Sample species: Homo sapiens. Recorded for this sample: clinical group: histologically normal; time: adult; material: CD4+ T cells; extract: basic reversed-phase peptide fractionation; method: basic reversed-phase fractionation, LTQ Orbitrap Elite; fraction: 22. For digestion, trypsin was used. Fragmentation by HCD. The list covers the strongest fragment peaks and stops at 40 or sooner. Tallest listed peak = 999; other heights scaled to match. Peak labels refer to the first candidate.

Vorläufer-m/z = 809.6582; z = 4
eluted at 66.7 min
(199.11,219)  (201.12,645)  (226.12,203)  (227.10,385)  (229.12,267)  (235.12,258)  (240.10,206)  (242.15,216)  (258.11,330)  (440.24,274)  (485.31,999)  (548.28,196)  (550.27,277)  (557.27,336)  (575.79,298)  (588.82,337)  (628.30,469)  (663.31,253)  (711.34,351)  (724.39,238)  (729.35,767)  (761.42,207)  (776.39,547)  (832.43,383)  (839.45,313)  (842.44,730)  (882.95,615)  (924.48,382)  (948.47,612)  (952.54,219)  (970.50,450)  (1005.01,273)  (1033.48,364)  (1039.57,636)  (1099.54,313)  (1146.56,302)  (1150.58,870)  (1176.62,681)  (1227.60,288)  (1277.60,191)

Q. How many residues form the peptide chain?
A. Length: 28 residues.

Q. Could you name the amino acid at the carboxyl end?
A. Arginine (R)

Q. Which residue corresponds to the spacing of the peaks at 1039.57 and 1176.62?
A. Gap: 137.05 | Match: histidine (H) | Residue mass: 137.06

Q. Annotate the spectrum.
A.
- 440.24: y3+
- 839.45: y7+
- 952.54: y8+
- 1039.57: y9+
- 1176.62: y10+
- 588.82: y10++
- 724.39: y13++
- 832.43: y15++
- 882.95: y16++
- 948.47: y17++
- 1005.01: y18++
- 557.27: b4+
- 628.30: b5+
- 729.35: b6+
- 842.44: b7+
- 970.50: b8+
- 1099.54: b9+
- 550.27: b9++
- 1227.60: b10+
- 711.34: b6-H2O+
- 201.12: int TV
- 240.10: int QE-H2O
- 242.15: int LQ
- 258.11: int QE

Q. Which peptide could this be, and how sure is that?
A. [+43.0058]-DREIATLQEQLMTSEATVHSLQATVHQR, 99%

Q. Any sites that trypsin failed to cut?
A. It contains 1, located after R2.

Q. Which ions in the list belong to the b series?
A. b4, b5, b6, b7, b8, b9 and b10.

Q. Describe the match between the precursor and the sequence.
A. Since the calculated m/z is 809.6586, the error works out to -0.4 ppm.

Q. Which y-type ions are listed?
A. y3, y7, y8, y9, y10, y13, y15, y16, y17 and y18.